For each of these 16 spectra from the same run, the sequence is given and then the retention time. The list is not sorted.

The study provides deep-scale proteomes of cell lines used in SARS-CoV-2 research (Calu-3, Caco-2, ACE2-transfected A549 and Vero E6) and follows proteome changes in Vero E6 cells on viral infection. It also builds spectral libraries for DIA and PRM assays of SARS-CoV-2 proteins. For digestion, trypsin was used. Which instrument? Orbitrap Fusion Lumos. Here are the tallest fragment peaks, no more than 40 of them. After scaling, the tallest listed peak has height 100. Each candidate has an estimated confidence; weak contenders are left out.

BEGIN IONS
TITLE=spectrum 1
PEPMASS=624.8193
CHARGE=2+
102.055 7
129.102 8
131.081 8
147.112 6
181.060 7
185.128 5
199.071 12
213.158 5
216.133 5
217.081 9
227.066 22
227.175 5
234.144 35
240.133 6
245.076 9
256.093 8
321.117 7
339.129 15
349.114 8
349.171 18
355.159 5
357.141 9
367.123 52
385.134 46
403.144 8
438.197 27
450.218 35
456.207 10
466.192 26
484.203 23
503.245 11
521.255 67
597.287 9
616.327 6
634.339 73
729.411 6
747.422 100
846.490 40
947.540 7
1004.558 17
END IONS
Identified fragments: 102.055 is a1; 129.102 is y1-H2O; 147.112 is y1; 185.128 is int. LA; 213.158 is int. VL; 216.133 is y2-H2O; 217.081 is a2; 227.066 is b2-H2O; 227.175 is int. LL; 234.144 is y2; 245.076 is b2; 349.171 is y3; 385.134 is b4-H2O; 403.144 is b4; 450.218 is y4; 484.203 is b5-H2O; 503.245 is y5-H2O; 521.255 is y5; 597.287 is b6-H2O; 616.327 is y6-H2O; 634.339 is y6; 729.411 is y7-H2O; 747.422 is y7; 846.490 is y8; 947.540 is y9; 1004.558 is y10
Best candidate: EDGTVLLATDSK [99%]
RT (min): 8.9

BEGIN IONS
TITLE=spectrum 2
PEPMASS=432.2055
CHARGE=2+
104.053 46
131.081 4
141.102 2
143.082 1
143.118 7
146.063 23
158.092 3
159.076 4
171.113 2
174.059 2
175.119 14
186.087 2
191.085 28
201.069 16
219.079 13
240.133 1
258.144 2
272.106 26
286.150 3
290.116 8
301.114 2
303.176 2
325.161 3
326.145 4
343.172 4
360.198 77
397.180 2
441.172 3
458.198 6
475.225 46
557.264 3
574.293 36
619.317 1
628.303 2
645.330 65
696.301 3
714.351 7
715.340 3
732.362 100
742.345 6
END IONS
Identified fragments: 104.053 is Imm-M; 131.081 is int. SA-CO; 143.118 is int. AV-CO; 158.092 is y1-NH3; 159.076 is int. SA; 171.113 is int. AV; 175.119 is y1; 186.087 is int. GQ; 191.085 is a2; 201.069 is b2-H2O; 219.079 is b2; 240.133 is int. SAV-H2O; 258.144 is int. SAV; 272.106 is b3-H2O; 286.150 is y2-NH3; 290.116 is b3; 301.114 is int. DGQ; 303.176 is y2; 343.172 is y3-NH3; 360.198 is y3; 458.198 is y4-NH3; 475.225 is y4; 557.264 is y5-NH3; 574.293 is y5; 628.303 is y6-NH3; 645.330 is y6; 714.351 is y7-H2O; 715.340 is y7-NH3; 732.362 is y7
Best candidate: MSAVDGQR [99%]
RT (min): 3.3

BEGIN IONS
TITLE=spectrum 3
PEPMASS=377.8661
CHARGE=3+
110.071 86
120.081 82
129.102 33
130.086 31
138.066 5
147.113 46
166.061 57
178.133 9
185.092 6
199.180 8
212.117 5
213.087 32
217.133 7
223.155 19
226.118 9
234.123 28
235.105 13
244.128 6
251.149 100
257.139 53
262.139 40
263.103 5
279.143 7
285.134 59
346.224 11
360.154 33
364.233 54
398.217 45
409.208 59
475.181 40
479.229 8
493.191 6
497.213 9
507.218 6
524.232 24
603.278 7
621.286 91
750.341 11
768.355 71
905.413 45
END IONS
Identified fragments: 110.071 is Imm-H; 120.081 is Imm-F; 129.102 is y1-H2O; 130.086 is y1-NH3; 147.113 is y1; 185.092 is int. PD-CO; 199.180 is a2; 213.087 is int. PD; 223.155 is int. IH-CO; 235.105 is int. DF-CO; 244.128 is y2-H2O; 251.149 is int. IH; 257.139 is int. HF-CO; 262.139 is y2; 263.103 is int. DF; 285.134 is int. HF; 346.224 is b3-H2O; 360.154 is int. FPD; 364.233 is b3; 398.217 is int. IHF; 409.208 is y3; 475.181 is int. PDFD; 497.213 is int. HFPD; 524.232 is y4; 603.278 is y5-H2O; 621.286 is y5; 750.341 is y6-H2O; 768.355 is y6; 905.413 is y7
Best candidate: IIHFPDFDK [99%]
RT (min): 10.7

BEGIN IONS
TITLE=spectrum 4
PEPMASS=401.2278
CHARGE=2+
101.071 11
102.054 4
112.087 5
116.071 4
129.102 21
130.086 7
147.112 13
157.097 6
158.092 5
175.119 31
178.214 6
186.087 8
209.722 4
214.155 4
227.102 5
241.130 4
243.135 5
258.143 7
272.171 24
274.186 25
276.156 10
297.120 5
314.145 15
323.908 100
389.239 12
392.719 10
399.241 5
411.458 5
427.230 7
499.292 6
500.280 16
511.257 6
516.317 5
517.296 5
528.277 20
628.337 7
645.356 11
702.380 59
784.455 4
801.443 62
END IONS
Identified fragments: 101.071 is Imm-Q; 102.054 is Imm-E; 129.102 is a2; 130.086 is y1-NH3; 147.112 is y1; 157.097 is b2; 258.143 is y2-H2O; 276.156 is y2; 314.145 is int. GQQ; 389.239 is y3; 427.230 is int. GQQL; 499.292 is y4-H2O; 517.296 is y4; 645.356 is y5; 702.380 is y6; 801.443 is p
Best candidate: VGQQLEK [99%]
RT (min): 3.2

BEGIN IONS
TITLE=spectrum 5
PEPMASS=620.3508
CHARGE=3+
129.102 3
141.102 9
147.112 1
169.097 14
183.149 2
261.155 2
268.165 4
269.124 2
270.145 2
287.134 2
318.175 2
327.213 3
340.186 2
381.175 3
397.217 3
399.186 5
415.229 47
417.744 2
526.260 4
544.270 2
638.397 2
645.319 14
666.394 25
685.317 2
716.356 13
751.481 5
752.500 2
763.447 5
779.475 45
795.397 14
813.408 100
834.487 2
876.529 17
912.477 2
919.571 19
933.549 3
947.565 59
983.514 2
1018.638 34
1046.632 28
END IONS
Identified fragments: 129.102 is y1-H2O; 141.102 is int. PA-CO; 147.112 is y1; 169.097 is int. PA; 261.155 is y2; 268.165 is int. PAV; 269.124 is int. PGN; 270.145 is int. PAT; 318.175 is y3; 327.213 is b3; 340.186 is int. PLE; 397.217 is y4-H2O; 399.186 is int. PATE; 415.229 is y4; 526.260 is y5-H2O; 544.270 is y5; 638.397 is a6; 645.319 is y6; 666.394 is b6; 716.356 is y7; 751.481 is a7; 779.475 is b7; 795.397 is y8-H2O; 813.408 is y8; 876.529 is b8; 912.477 is y9; 919.571 is a9; 947.565 is b9; 983.514 is y10; 1018.638 is a10; 1046.632 is b10
Best candidate: GLRPLELPAVPATEPGNK [99%]
RT (min): 11.2

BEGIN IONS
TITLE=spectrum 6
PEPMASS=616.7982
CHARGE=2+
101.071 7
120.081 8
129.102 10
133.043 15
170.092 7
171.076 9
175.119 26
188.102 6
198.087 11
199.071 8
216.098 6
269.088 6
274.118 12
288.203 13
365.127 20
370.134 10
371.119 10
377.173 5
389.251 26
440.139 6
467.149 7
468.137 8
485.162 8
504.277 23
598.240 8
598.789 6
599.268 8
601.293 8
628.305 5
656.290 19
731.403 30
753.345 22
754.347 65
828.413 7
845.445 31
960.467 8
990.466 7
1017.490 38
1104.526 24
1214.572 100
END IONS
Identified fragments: 101.071 is a1; 175.119 is y1; 188.102 is a2; 198.087 is b2-H2O; 199.071 is b2-NH3; 216.098 is b2; 288.203 is y2; 370.134 is b4-H2O; 371.119 is b4-NH3; 389.251 is y3; 485.162 is b5-NH3; 504.277 is y4; 598.240 is b6-NH3; 601.293 is y5-NH3; 731.403 is y6; 828.413 is y7-NH3; 845.445 is y7; 960.467 is y8; 1017.490 is y9; 1104.526 is y10
Best candidate: QSGDNLNDTLR [99%]
RT (min): 6.3

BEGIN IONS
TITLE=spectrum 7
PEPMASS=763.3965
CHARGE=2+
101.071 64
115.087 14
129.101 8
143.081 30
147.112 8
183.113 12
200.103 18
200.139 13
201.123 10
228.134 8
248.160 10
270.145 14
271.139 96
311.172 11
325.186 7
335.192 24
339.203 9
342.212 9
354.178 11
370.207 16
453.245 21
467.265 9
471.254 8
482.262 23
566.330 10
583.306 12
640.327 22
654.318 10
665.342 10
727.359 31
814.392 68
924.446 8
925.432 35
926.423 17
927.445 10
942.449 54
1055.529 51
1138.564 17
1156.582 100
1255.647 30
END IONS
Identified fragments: 101.071 is Imm-Q; 115.087 is a2; 129.101 is y1-H2O; 143.081 is b2; 147.112 is y1; 183.113 is int. VT-H2O; 200.103 is int. AQ; 200.139 is int. QV-CO; 201.123 is int. VT; 228.134 is int. QV; 248.160 is y2; 271.139 is b3; 335.192 is y3; 342.212 is a4; 370.207 is b4; 453.245 is b5-H2O; 471.254 is b5; 482.262 is y4; 566.330 is b6-H2O; 583.306 is y5; 640.327 is y6; 727.359 is y7; 814.392 is y8; 924.446 is y9-H2O; 942.449 is y9; 1055.529 is y10; 1138.564 is y11-H2O; 1156.582 is y11; 1255.647 is y12
Best candidate: AAQVTIQSSGTFSTK [99%]
RT (min): 8.0

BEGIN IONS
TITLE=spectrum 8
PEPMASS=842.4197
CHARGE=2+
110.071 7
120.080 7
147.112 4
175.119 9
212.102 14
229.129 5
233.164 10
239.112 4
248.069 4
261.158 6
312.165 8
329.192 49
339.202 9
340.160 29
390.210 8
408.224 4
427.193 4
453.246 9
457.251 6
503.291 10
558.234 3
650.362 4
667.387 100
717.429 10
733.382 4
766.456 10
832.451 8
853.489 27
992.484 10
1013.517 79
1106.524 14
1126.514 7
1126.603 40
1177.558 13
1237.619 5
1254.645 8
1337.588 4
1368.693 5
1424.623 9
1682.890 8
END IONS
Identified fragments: 175.119 is y1; 212.102 is int. PN; 248.069 is int. C[Carbamidomethyl]S; 312.165 is y3-NH3; 329.192 is y3; 339.202 is int. PLQ; 340.160 is int. PNQ; 427.193 is int. SPNQ; 453.246 is int. PNQL; 457.251 is y4; 558.234 is b5; 650.362 is y6-NH3; 667.387 is y6; 733.382 is y13^2; 766.456 is y7; 853.489 is y8; 1013.517 is y9; 1126.603 is y10; 1368.693 is y12
Best candidate: MSPNQLC[Carbamidomethyl]SVPLQPGR [99%]
RT (min): 10.6

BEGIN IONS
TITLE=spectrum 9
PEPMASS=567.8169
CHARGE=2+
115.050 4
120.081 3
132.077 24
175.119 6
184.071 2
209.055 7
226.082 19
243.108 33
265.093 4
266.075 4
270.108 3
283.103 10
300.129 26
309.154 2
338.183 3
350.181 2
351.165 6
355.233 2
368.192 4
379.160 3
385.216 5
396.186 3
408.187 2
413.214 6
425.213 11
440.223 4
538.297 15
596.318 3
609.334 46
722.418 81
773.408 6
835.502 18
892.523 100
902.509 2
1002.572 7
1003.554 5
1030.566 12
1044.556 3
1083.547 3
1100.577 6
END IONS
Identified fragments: 175.119 is y1; 226.082 is b2-NH3; 243.108 is b2; 283.103 is b3-NH3; 300.129 is b3; 338.183 is y2; 355.233 is int. GIIA; 385.216 is a4; 396.186 is b4-NH3; 408.187 is y3-NH3; 413.214 is b4; 425.213 is y3; 538.297 is y4; 609.334 is y5; 722.418 is y6; 835.502 is y7; 892.523 is y8; 1002.572 is y9-H2O; 1003.554 is y9-NH3
Best candidate: NQGIIALSYR [99%]
RT (min): 10.4

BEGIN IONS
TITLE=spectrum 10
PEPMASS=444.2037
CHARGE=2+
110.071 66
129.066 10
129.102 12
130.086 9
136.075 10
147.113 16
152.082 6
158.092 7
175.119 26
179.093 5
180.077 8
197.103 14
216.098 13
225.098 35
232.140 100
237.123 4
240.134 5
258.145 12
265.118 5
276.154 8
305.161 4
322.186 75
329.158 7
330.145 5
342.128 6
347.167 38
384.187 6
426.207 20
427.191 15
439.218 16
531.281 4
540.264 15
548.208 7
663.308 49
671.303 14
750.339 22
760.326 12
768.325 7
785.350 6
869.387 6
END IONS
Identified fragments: 129.102 is y1-H2O; 130.086 is y1-NH3; 136.075 is Imm-Y; 147.113 is y1; 216.098 is b2; 258.145 is y2-H2O; 276.154 is y2; 439.218 is y3; 540.264 is y4; 671.303 is y5; 768.325 is y6-NH3; 785.350 is y6
Best candidate: TNMTYEK isolated at M+1 [85%]; or HSPEDFR [10%]
RT (min): 3.6

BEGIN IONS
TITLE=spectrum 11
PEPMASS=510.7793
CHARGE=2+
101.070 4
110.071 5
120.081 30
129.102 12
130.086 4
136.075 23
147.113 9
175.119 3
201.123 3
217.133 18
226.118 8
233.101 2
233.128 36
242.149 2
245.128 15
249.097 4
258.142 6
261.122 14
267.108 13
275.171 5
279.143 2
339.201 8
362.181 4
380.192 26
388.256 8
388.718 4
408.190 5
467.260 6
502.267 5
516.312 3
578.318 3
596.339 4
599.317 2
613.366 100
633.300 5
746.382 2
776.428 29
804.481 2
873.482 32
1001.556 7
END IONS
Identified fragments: 101.070 is Imm-Q; 120.081 is Imm-F; 129.102 is y1-H2O; 130.086 is y1-NH3; 136.075 is Imm-Y; 147.113 is y1; 217.133 is a2; 226.118 is int. PQ; 233.128 is int. PY-CO; 242.149 is int. QI; 245.128 is b2; 258.142 is y2-NH3; 261.122 is int. PY; 275.171 is y2; 339.201 is int. PQI; 380.192 is a3; 388.256 is y3; 388.718 is y6^2; 408.190 is b3; 467.260 is int. PQIQ; 502.267 is p-NH3^2; 516.312 is y4; 596.339 is y5-NH3; 599.317 is int. PYPQI; 613.366 is y5; 633.300 is b5; 746.382 is b6; 776.428 is y6; 873.482 is y7
Best candidate: FPYPQIQK [99%]
RT (min): 9.3

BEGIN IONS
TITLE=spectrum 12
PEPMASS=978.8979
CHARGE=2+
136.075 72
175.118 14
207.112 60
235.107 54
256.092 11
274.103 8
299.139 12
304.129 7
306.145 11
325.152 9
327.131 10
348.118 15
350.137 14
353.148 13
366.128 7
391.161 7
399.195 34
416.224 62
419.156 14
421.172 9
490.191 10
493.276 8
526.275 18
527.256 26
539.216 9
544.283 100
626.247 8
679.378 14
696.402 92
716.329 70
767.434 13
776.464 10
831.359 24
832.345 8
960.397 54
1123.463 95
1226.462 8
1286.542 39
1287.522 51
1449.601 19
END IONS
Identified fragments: 136.075 is Imm-Y; 175.118 is y1; 207.112 is a2; 235.107 is b2; 256.092 is int. ADS-H2O; 274.103 is int. ADS; 299.139 is int. YY-CO; 306.145 is b3; 327.131 is int. YY; 348.118 is int. DSY-H2O; 350.137 is int. YAD; 366.128 is int. DSY; 399.195 is y4-NH3; 416.224 is y4; 421.172 is b4; 490.191 is b5-H2O; 526.275 is y5-H2O; 527.256 is y5-NH3; 544.283 is y5; 716.329 is y7; 831.359 is y8; 960.397 is y9; 1123.463 is y10; 1449.601 is y12
Best candidate: AYADSYYYEDGDQPGSR [99%]
RT (min): 8.1

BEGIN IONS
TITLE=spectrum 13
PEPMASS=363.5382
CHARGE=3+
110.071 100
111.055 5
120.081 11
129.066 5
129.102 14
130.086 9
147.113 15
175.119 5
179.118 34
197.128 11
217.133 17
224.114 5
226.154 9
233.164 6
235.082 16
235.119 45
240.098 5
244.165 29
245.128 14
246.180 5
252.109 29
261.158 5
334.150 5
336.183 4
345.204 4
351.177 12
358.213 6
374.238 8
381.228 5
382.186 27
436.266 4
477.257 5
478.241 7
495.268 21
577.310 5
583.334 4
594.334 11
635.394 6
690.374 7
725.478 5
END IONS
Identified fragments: 110.071 is Imm-H; 120.081 is Imm-F; 129.102 is y1-H2O; 130.086 is y1-NH3; 147.113 is y1; 217.133 is int. PF-CO; 224.114 is int. NH-CO; 226.154 is y2-H2O; 233.164 is int. FI-CO; 235.119 is b2; 244.165 is y2; 245.128 is int. PF; 252.109 is int. NH; 261.158 is int. FI; 351.177 is int. VNH; 358.213 is int. PFI; 381.228 is y3; 382.186 is b3; 477.257 is b4-H2O; 478.241 is y4-NH3; 495.268 is b4; 577.310 is y5-NH3; 594.334 is b5; 690.374 is b6-H2O
Best candidate: HPFIVNHPK [99%]
RT (min): 4.5

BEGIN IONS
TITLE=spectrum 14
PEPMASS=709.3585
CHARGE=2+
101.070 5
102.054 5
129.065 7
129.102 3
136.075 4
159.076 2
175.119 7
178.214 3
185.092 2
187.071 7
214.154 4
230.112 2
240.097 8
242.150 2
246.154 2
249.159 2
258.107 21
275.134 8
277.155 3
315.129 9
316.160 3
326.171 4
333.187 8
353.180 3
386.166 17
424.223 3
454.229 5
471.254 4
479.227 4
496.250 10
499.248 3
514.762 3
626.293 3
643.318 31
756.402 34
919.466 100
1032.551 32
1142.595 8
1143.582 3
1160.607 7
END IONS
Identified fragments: 101.070 is a2; 102.054 is Imm-E; 129.065 is b2; 136.075 is Imm-Y; 159.076 is int. GT; 175.119 is y1; 187.071 is int. GE; 214.154 is int. QI-CO; 230.112 is a3; 240.097 is b3-H2O; 242.150 is int. QI; 249.159 is int. IY-CO; 258.107 is b3; 277.155 is int. IY; 315.129 is int. GEQ; 316.160 is y3-NH3; 333.187 is y3; 386.166 is b4; 424.223 is int. YIF; 471.254 is a5; 479.227 is y4-NH3; 496.250 is y4; 499.248 is b5; 626.293 is y5-NH3; 643.318 is y5; 756.402 is y6; 919.466 is y7; 1032.551 is y8; 1142.595 is y9-H2O; 1143.582 is y9-NH3; 1160.607 is y9
Best candidate: AGEQIYIFYGTR [99%]
RT (min): 12.2

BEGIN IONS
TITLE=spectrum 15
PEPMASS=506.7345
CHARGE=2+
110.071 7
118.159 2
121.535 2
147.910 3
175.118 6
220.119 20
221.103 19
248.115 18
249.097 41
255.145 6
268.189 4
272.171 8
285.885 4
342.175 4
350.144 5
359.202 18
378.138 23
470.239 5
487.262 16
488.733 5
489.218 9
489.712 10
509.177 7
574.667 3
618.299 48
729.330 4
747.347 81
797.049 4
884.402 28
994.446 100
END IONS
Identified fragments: 110.071 is Imm-H; 175.118 is y1; 248.115 is b2-H2O; 249.097 is b2-NH3; 255.145 is y2-NH3; 272.171 is y2; 342.175 is y3-NH3; 359.202 is y3; 378.138 is b3-NH3; 470.239 is y4-NH3; 487.262 is y4; 509.177 is b4-NH3; 618.299 is y5; 729.330 is y6-H2O; 747.347 is y6; 884.402 is y7
Best candidate: QHEMQSPR [99%]
RT (min): 2.3

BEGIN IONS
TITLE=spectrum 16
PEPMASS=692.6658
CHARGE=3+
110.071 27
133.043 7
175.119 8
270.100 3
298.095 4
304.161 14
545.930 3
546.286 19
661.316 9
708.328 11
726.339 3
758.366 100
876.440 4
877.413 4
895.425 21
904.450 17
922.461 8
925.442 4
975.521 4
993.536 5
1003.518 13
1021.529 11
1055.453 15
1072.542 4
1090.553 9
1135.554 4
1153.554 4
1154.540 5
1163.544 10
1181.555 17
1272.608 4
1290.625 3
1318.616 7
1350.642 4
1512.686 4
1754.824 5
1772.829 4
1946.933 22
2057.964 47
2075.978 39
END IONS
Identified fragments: 110.071 is Imm-H; 133.043 is Imm-C(cam); 175.119 is y1; 270.100 is int. C[Carbamidomethyl]H-CO; 298.095 is int. C[Carbamidomethyl]H; 304.161 is y2; 546.286 is y4; 661.316 is y5; 726.339 is b6; 758.366 is y6; 877.413 is y7-H2O; 895.425 is y7; 904.450 is b8-H2O; 922.461 is b8; 925.442 is y15^2; 993.536 is a9; 1003.518 is b9-H2O; 1021.529 is b9; 1055.453 is y8; 1163.544 is b10-H2O; 1181.555 is b10; 1290.625 is a11; 1318.616 is b11; 1350.642 is y11; 1512.686 is b13-H2O; 1754.824 is b15-H2O; 1772.829 is b15; 1946.933 is y16; 2075.978 is p
Best candidate: EPVDREPVVC[Carbamidomethyl]HPDLEER [99%]
RT (min): 7.0